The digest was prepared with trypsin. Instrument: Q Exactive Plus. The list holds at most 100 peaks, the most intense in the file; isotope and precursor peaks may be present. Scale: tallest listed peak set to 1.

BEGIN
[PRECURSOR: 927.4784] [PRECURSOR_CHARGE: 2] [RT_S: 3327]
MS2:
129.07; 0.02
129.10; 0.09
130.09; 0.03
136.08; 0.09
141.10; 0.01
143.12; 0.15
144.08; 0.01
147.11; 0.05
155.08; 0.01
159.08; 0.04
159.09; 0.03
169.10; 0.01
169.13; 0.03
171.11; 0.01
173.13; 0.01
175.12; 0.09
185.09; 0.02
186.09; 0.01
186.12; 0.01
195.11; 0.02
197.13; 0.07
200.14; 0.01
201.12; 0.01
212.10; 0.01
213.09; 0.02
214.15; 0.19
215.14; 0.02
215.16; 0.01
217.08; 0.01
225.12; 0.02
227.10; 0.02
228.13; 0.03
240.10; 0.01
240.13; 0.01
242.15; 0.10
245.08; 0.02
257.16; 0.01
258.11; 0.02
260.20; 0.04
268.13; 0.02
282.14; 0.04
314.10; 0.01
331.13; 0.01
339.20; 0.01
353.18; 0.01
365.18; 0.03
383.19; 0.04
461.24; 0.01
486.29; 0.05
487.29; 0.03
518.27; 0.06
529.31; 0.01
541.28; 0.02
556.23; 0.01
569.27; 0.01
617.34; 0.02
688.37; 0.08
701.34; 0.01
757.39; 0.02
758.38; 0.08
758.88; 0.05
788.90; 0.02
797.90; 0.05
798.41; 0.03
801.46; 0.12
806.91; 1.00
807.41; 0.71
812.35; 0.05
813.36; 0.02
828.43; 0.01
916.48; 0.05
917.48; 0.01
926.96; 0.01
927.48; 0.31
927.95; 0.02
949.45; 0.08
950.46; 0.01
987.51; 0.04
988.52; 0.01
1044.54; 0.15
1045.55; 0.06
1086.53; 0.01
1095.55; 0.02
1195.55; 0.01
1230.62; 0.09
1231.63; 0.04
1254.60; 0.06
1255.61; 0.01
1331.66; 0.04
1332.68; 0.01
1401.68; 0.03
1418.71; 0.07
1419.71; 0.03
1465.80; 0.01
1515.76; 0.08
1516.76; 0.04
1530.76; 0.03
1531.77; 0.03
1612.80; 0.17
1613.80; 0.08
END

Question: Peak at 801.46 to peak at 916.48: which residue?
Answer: gap=115.02; residue=aspartate (D); residue mass=115.03

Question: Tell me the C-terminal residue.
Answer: That is arginine (R).

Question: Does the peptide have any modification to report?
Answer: Yes, carbamidomethylation on the N-terminus.

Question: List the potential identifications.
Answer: [Carbamidomethyl]-LAPPSTWGADIAVGSAQR (confidence 85%)

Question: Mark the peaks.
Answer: 806.91 y_16^2, 807.41 y_16^2 M+1, 927.48 parent^2, 214.15 a_2, 1612.80 y_16, 1044.54 y_11, 143.12 a_1, 801.46 y_8, 242.15 b_2, 175.12 y_1, 1230.62 y_12, 1613.80 y_16 M+1, 758.38 y_15^2, 1515.76 y_15, 688.37 y_7, 1418.71 y_14, 1045.55 y_11 M+1, 518.27 y_5, 916.48 y_9, 797.90 y_16-H2O^2, 758.88 y_15^2 M+1, 1516.76 y_15 M+1, 282.14 internal-PPS, 383.19 internal-PPST, 1331.66 y_13, 987.51 y_10, 1231.63 y_12 M+1, 159.08 internal-SA, 798.41 y_16-H2O^2 M+1, 159.09 W immonium, 228.13 internal-AVG, 1419.71 y_14 M+1, 1401.68 y_14-NH3, 617.34 y_6, 129.07 internal-GA, 195.11 internal-PP, 185.09 internal-PS, 569.27 internal-PPSTW, 169.10 internal-AP, 701.34 y_14-NH3^2, 215.16 a_2 M+1, 353.18 internal-APPS, 339.20 b_3, 988.52 y_10 M+1, 141.10 internal-AP-CO, 461.24 y_4, 171.11 b_1

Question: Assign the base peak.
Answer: Identity of m/z 806.91: y_16^2 - the last 16 residues (PPSTWGADIAVGSAQR), charge 2+.

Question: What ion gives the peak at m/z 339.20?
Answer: The peak at m/z 339.20 is b_3: the first 3 residues (LAP), charge 1+.

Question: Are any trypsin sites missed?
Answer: None present.